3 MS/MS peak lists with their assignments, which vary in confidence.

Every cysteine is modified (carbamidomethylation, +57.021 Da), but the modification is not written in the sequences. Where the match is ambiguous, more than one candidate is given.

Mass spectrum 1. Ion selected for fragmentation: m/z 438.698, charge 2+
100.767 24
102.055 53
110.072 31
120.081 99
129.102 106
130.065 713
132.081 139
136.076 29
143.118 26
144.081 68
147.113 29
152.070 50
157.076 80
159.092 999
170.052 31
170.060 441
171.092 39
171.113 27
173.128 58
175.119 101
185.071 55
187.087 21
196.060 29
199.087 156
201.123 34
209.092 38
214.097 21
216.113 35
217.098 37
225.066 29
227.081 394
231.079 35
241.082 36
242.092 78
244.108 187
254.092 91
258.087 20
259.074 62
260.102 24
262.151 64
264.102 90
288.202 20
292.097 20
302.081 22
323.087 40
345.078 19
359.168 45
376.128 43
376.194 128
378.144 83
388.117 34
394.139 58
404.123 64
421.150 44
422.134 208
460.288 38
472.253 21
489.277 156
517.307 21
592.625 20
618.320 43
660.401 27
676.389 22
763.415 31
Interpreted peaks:
| m/z | ion |
|---|---|
| 102.055 | Imm-E |
| 175.119 | y1 |
| 231.079 | a2 |
| 259.074 | b2 |
| 288.202 | y2 |
| 388.117 | b3 |
| 472.253 | y4-NH3 |
| 489.277 | y4 |
| 618.320 | y5 |
Suggested sequence: (pyro)-QM(ox)ENSLR [90%]
Matched intensity: 9%

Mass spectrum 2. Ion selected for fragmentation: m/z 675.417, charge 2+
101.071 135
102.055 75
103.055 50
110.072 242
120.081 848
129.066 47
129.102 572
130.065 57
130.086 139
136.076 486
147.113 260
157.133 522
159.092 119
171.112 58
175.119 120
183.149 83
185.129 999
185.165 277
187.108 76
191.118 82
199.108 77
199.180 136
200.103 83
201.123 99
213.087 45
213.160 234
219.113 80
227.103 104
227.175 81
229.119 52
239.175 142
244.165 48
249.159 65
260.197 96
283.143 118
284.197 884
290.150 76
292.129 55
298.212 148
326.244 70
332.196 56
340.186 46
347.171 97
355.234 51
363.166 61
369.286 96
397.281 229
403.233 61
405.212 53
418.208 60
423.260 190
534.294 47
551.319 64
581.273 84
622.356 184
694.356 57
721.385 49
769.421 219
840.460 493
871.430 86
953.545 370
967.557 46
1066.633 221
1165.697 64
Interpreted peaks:
| m/z | ion |
|---|---|
| 110.072 | Imm-H |
| 175.119 | y1 |
| 199.180 | a2 |
| 227.175 | b2 |
| 284.197 | b3 |
| 369.286 | a4 |
| 397.281 | b4 |
| 840.460 | y7 |
| 953.545 | y8 |
| 1066.633 | y9 |
Suggested sequence: ILGLLDAHLKTR [60%]

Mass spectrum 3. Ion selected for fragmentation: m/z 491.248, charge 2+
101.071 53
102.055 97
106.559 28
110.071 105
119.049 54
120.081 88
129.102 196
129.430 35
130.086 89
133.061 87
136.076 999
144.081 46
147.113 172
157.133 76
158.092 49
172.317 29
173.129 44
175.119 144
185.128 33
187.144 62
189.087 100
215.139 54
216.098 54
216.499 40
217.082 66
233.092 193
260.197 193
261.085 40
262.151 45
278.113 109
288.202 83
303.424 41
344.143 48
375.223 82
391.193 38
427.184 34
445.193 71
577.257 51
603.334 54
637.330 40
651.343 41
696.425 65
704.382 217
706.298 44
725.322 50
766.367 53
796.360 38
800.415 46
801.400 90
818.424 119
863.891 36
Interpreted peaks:
| m/z | ion |
|---|---|
| 102.055 | Imm-E |
| 120.081 | Imm-F |
| 129.102 | y1-H2O |
| 130.086 | y1-NH3 |
| 147.113 | y1 |
| 260.197 | y2 |
| 375.223 | y3 |
| 637.330 | y5 |
| 766.367 | y6 |
Suggested sequence: KSEDFDLK [80%]

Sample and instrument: The peptides result from digestion with trypsin. Analysis was carried out on Q Exactive HF-X.